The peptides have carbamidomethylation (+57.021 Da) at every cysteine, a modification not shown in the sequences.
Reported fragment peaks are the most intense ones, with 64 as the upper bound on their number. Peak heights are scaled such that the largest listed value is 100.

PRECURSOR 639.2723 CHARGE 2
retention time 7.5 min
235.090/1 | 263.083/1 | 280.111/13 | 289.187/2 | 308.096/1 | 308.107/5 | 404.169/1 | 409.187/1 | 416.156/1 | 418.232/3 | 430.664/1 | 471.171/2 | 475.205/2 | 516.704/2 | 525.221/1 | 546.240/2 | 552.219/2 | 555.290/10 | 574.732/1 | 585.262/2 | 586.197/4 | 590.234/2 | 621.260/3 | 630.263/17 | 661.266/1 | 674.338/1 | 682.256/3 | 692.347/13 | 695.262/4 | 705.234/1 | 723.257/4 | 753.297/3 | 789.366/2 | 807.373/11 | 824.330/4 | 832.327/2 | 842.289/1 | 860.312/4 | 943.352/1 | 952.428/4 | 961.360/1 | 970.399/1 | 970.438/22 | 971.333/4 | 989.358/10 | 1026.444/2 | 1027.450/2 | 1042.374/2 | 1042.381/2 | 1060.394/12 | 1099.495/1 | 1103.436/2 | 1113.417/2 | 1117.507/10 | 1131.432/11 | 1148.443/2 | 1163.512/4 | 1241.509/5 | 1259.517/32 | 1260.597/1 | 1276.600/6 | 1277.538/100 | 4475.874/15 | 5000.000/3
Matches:
- CFYDHHEAAK (0.99)
PTMs: only the fixed ones
Monoisotopic mass: 1276.5295 Da
Share of listed intensity explained: 71%
Cleavages seen: 9 of 9
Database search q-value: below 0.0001
Order not fixed by the main ion series: none
Fragment ions: y3 289.187, y4 418.232, y5 555.290, y6 692.347, y7 807.373, y8 970.438, y9 1117.507, b2 308.107, b3 471.171, b4 586.197, b5 723.257, b6 860.312, b6²⁺ 430.664, b7 989.358, b8 1060.394, b9 1131.432, y6-H2O 674.338, y7-H2O 789.366, y8-H2O 952.428, y9-H2O 1099.495, b8-H2O 1042.381, b9-H2O 1113.417, a2 280.111, a5 695.262, a7 961.360, a9 1103.436, p-H2O²⁺ 630.263, p 1277.538, internal HHE 404.169, internal YDH 416.156, internal HHEA 475.205

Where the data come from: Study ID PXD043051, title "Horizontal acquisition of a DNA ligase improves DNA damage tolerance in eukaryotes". Sample from Adineta vaga. Sample conditions: material: whole animal soluble protein extract. Protein cleavage by trypsin. Spectra from timsTOF Pro.